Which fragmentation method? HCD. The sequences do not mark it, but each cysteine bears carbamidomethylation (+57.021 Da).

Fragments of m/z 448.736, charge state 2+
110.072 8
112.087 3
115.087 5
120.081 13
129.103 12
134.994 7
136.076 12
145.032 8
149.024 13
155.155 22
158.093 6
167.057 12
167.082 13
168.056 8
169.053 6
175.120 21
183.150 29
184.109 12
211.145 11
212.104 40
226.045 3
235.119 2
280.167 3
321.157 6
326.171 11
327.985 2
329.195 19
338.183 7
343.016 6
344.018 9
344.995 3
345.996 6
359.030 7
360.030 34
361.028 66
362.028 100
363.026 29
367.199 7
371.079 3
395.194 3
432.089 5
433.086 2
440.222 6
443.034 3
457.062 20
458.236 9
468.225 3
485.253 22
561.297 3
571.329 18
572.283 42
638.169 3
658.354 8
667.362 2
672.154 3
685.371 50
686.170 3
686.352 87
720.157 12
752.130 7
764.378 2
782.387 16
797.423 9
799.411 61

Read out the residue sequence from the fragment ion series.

Precursor: m/z 448.736; charge: 2+; neutral mass: 895.457 Da.

y fragments, read from the C-terminus, starting with one water and one proton (19.018):
y1 175.120: +156.102 = R
y2 338.183: +163.063 = Y
y3 485.253: +147.070 = F
y4 572.283: +87.030 = S
y5 685.371: +113.088 = L/I
y6 799.411: +114.040 = N
Difference between MH+ and the last y ion: 97.05 = P

The matched peptide reads PNLSFYR and has a calculated mass of 895.455 Da. The masses do not tell L from I, so that choice is not read from the ladders.

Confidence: 0.99
Fragment matches: 175.120 = y1+, 338.183 = y2+, 485.253 = y3+, 572.283 = y4+, 685.371 = y5+, 799.411 = y6+, 212.104 = b2+, 158.093 = y1-NH3+, 321.157 = y2-NH3+, 468.225 = y3-NH3+, 667.362 = y5-H2O+, 782.387 = y6-NH3+, 395.194 = b4-NH3+, 184.109 = a2+, 440.222 = precursor-NH3++, 112.087 = immonium R-NH3, 120.081 = immonium F, 136.076 = immonium Y